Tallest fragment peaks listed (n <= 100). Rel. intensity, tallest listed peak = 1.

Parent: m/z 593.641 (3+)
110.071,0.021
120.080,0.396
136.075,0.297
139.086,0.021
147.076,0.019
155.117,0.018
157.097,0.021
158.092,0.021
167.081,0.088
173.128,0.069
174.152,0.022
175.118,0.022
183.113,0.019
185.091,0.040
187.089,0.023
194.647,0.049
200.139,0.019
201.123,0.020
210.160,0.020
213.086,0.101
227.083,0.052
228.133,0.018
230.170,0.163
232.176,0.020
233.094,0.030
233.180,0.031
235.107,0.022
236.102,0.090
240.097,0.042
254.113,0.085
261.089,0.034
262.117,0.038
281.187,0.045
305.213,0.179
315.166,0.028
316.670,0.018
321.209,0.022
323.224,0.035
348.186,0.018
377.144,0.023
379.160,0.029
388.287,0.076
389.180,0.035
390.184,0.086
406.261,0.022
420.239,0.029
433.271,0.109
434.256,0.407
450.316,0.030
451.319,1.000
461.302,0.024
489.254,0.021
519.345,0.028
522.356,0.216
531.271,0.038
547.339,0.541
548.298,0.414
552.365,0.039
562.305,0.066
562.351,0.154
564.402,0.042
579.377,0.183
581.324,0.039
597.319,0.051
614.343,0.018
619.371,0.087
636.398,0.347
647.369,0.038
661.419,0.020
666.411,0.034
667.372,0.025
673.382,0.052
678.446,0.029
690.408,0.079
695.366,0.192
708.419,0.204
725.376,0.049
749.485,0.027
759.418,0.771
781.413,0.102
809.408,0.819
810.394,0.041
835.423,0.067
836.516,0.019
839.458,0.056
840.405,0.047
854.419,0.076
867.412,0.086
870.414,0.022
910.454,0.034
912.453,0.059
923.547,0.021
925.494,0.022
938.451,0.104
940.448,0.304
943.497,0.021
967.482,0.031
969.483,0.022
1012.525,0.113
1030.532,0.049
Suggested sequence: [TMTpro]-QDFNMMEQK[TMTpro]
Est. probability: 0.99
Competing matches: n/a
Formula: C64[13C]14H125N15[15N]4O23S2 | Monoisotopic mass: 1777.8988 Da | Matched intensity: 43% | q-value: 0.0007 | Protein: Alpha-adducin (Add1, Q63028) | Position in protein: 47-55 | Protein's organism: Rattus norvegicus | Observed mass: 1777.901 Da
Fragment matches:
120.080 imm F
305.213 intact tag
377.144 DFN internal
433.271 b1+
451.319 y1+
531.271 b2-NH3+
548.298 b2+
562.351 y2-NH3+
579.377 y2+
667.372 a3+
690.408 y3-H2O+
695.366 b3+
708.419 y3+
781.413 a4+
809.408 b4+
839.458 y4+
912.453 a5+
940.448 b5+

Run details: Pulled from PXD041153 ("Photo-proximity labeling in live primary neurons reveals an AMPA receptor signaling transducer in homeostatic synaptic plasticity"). Source species: Rattus norvegicus. Photo-proximity labeling with antibody-conjugated flavin photocatalysts was used in live primary rat neurons to biotinylate and recover proteins near the GluA1 subunit of AMPA receptors. Enriched proteins were quantified by TMT multiplexed proteomics to find interactors, leading to a calcium sensor involved in homeostatic plasticity. Experimental condition: material: primary neurons. For digestion, trypsin was used. MS used: Orbitrap Exploris 480. Fragment peaks have been charge-reduced to 1+ wherever their charge could be determined.